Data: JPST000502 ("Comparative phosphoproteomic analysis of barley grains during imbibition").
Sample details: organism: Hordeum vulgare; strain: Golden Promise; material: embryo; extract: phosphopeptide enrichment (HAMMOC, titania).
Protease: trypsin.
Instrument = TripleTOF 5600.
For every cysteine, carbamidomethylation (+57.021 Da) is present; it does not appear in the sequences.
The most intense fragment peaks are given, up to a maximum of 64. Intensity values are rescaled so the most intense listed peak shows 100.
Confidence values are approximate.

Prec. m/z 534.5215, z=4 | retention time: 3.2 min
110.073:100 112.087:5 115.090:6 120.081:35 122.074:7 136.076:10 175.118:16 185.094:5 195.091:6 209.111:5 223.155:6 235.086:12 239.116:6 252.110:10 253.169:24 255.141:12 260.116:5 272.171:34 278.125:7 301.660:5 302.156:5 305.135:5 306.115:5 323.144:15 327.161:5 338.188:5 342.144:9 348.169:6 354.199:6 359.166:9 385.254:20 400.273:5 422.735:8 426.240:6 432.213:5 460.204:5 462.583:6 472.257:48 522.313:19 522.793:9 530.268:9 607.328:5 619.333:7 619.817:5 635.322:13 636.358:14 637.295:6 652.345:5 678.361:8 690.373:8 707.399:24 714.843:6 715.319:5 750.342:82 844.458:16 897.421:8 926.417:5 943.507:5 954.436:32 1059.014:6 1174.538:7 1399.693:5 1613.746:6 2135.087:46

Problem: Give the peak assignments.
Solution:
m/z 175.12: y1
m/z 272.17: y2
m/z 385.25: y3
m/z 522.31: y4
m/z 636.36: y5
m/z 707.40: y6
m/z 354.20: y6(2+)
m/z 844.46: y7
m/z 422.74: y7(2+)
m/z 943.51: y8
m/z 522.79: y9(2+)
m/z 619.82: y11(2+)
m/z 462.58: y12(3+)
m/z 472.26: b4
m/z 635.32: b5
m/z 750.34: b6
m/z 897.42: b7
m/z 954.44: b8
m/z 714.84: b12(2+)
m/z 1613.75: b14
m/z 255.14: y2-17
m/z 619.33: y5-17
m/z 690.37: y6-17
m/z 253.17: b2-17
m/z 1174.54: b10-18
m/z 637.30: b11-18(2+)
m/z 530.27: prec-17(4+)
m/z 239.12: int. HT
m/z 252.11: int. NH
m/z 359.17: int. RSD
m/z 460.20: int. HANH
m/z 110.07: H immonium
m/z 112.09: R-17 immonium
m/z 120.08: F immonium
m/z 136.08: Y immonium

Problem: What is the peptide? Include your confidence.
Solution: LRSDYDFGHTVHANHLPR
Certainty: 0.90
Could also be: n/a

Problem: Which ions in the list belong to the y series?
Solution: y1, y2, y3, y4, y5, y6, y7, y8, y9, y11 and y12.